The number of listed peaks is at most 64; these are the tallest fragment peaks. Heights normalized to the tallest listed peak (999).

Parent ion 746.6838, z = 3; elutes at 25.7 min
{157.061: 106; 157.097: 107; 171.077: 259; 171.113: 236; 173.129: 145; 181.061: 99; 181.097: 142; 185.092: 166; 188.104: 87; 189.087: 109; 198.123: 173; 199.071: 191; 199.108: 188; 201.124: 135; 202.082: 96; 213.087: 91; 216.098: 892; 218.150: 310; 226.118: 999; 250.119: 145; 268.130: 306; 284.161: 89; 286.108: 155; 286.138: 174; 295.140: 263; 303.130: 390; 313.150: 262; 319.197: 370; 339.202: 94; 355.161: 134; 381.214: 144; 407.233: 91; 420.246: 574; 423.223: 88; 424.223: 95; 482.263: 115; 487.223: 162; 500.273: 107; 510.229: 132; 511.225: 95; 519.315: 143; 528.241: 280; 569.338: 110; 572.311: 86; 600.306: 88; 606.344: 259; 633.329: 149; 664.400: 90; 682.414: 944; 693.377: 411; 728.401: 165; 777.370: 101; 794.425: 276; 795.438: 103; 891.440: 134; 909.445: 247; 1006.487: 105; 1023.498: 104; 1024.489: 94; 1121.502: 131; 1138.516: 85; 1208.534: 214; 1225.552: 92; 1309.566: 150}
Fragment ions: {"y(2)": 218.150, "y(3)": 319.197, "y(4)": 420.246, "y(5)": 519.315, "y(6)": 606.344, "y(7)": 693.377, "y(8)": 794.425, "y(9)": 909.445, "y(10)": 1023.498, "y(11)": 1138.516, "y(12)": 1225.552, "b(2)": 216.098, "b(3)": 303.130, "b(5)": 528.241, "y(2)-NH3": 201.124, "y(9)-H2O": 891.440, "y(11)-NH3": 1121.502, "y(12)-NH3": 1208.534, "b(2)-NH3": 199.071, "b(5)-H2O": 510.229, "a(2)": 188.104, "internal SP-CO": 157.097, "internal TS-H2O": 171.077, "internal PT-CO": 171.113, "internal PT-H2O": 181.097, "internal SP": 185.092, "internal TS": 189.087, "internal PQ-CO": 198.123, "internal PT": 199.108, "internal NS": 202.082, "internal PQ": 226.118, "internal PTS-H2O": 268.130, "internal PTS": 286.138, "internal SPQ-H2O": 295.140, "internal SPQ": 313.150}
Peptide call: TNSPQPTSLSSDNDTSSVTTAK
Estimated confidence: 0.99
Modified residues: none; Molecular formula: C89H148N26O41; Calculated mass: 2237.0295 Da; Error: +0.0 ppm; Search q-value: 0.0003; Protein match: Histone-lysine N-methyltransferase, H3 lysine-79 specific (DOT1, A6ZZ34); Location: 217-238; Protein's organism: Saccharomyces cerevisiae; Residues whose order the peaks leave open: T1-N2, P4-Q5, P6-S10, A21-K22

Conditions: The sample was sourced from Saccharomyces cerevisiae. The study maps sites on the H3K79 methyltransferase Dot1p that are phosphorylated by the MAP kinase Hog1p, using in vitro kinase assays with dead-kinase controls (Hog1p-K52R, Hog1p-D144A) to rule out co-purified kinases. This entry holds one run: Dot1p purified from a yeast hog1 slt2 double-knockout strain. Sample conditions: material: purified Dot1p protein (gel band). The peptides result from digestion with trypsin. Which instrument? Q Exactive HF.